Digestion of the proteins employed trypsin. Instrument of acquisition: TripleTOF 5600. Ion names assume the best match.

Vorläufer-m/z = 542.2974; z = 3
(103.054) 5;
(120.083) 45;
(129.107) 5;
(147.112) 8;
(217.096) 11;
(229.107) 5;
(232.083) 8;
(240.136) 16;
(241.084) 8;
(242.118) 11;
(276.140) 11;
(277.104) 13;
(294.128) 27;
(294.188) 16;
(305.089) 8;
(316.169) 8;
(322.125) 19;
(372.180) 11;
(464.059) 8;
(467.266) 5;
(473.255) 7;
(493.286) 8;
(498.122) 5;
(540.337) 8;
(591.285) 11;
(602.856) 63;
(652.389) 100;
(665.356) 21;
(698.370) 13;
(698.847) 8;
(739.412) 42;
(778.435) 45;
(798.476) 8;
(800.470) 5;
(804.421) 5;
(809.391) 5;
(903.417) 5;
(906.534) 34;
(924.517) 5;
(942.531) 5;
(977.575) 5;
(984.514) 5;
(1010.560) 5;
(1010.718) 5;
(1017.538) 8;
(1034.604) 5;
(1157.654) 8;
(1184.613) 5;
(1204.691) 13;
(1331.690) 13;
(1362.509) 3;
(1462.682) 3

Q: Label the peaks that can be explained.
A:
immonium F: 120.083
y1: 147.112
a2: 294.128
y2: 294.188
b2: 322.125
internal IEE: 372.180
b5: 591.285
y10^2: 602.856
y11^2: 652.389
y5: 665.356
y12^2: 739.412
y6: 778.435
y7: 906.534
b8-18: 942.531
y8: 1034.604
y10: 1204.691
b11: 1331.690

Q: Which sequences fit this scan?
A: FC(+71.04)VGLQKIEEIFK [0.99]